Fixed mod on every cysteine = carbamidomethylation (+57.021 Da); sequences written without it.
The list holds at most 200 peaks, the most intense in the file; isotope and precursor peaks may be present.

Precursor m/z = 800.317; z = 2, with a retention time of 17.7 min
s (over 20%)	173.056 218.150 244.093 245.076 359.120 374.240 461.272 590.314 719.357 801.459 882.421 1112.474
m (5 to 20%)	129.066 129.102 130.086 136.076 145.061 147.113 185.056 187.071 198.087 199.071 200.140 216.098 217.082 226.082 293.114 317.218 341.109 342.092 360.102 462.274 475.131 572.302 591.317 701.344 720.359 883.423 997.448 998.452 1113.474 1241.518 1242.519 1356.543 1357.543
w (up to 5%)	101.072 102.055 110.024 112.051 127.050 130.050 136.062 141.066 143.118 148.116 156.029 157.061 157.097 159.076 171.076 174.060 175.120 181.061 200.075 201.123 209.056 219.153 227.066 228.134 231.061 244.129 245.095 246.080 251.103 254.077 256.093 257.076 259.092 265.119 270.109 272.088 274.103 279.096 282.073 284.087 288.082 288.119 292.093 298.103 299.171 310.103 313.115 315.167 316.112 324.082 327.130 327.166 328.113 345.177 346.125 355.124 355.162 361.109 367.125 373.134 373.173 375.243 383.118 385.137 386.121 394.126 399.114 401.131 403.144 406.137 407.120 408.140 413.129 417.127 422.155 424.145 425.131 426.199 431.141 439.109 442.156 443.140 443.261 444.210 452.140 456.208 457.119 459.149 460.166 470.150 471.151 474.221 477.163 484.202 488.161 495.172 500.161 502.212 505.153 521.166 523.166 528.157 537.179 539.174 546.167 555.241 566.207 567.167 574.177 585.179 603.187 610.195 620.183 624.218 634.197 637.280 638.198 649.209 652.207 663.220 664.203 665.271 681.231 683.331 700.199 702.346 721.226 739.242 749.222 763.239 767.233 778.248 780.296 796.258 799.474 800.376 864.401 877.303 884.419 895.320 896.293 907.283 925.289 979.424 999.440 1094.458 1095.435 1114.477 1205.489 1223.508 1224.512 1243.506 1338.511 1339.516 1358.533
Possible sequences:
1. DGADEDDYEESGVAK 99%
Modifications: none
Monoisotopic mass: 1598.6220 Da
Matched intensity: 75%
Bond coverage: 13 of 14
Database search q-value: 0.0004
Neutral mass: 1598.619 Da
Peak identities: 147.113 = y1, 218.150 = y2, 317.218 = y3, 374.240 = y4, 461.272 = y5, 590.314 = y6, 719.357 = y7, 882.421 = y8, 997.448 = y9, 1112.474 = y10, 1241.518 = y11, 1356.543 = y12, 173.056 = b2, 244.093 = b3, 359.120 = b4, 488.161 = b5, 603.187 = b6, 129.102 = y1-H2O, 130.086 = y1-NH3, 200.140 = y2-H2O, 201.123 = y2-NH3, 443.261 = y5-H2O, 572.302 = y6-H2O, 701.344 = y7-H2O, 1094.458 = y10-H2O, 1223.508 = y11-H2O, 226.082 = b3-H2O, 341.109 = b4-H2O, 470.150 = b5-H2O, 585.179 = b6-H2O, 700.199 = b7-H2O, 145.061 = a2, 216.098 = a3, 460.166 = a5, 101.072 = int(GA-CO), 129.066 = int(GA), 157.097 = int(GV), 159.076 = int(AD-CO), 187.071 = int(AD), 199.071 = int(ES-H2O), 217.082 = int(ES), 227.066 = int(DE-H2O), 228.134 = int(GVA), 231.061 = int(DD), 244.129 = int(SGV), 245.076 = int(DE), 251.103 = int(DY-CO), 256.093 = int(ESG-H2O), 259.092 = int(EE), 265.119 = int(YE-CO), 274.103 = int(ESG), 279.096 = int(DY), 293.114 = int(YE), 298.103 = int(ADE-H2O), 315.167 = int(SGVA), 316.112 = int(ADE), 328.113 = int(EES-H2O), 342.092 = int(DED-H2O), 346.125 = int(EES), 360.102 = int(DED), 373.134 = int(GADE), 373.173 = int(ESGV), 394.126 = int(DDY), 403.144 = int(EESG), 408.140 = int(DYE), 422.155 = int(YEE), 431.141 = int(ADED), 475.131 = int(DEDD), 523.166 = int(EDDY), 537.179 = int(DYEE), 102.055 = E immonium, 136.076 = Y immonium, 148.116 = y1 M+1, 174.060 = b2 M+1, 200.075 = int(ES-H2O) M+1, 219.153 = y2 M+1, 245.095 = b3 M+1, 246.080 = int(DE) M+1, 361.109 = int(DED) M+1, 375.243 = y4 M+1, 462.274 = y5 M+1, 471.151 = b5-H2O M+1, 591.317 = y6 M+1, 702.346 = y7-H2O M+1, 720.359 = y7 M+1, 883.423 = y8 M+1, 884.419 = y8 M+2, 998.452 = y9 M+1, 1113.474 = y10 M+1, 1114.477 = y10 M+2, 1224.512 = y11-H2O M+1, 1242.519 = y11 M+1, 1357.543 = y12 M+1

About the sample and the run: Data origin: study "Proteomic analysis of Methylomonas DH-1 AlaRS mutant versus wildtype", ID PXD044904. Source species: Methylomonas sp. Recorded for this sample: strain: DH-1; material: cells; medium: nitrate mineral salts medium with 20% methane. enzyme=trypsin. Spectra from Q Exactive Plus, fragmentation method HCD.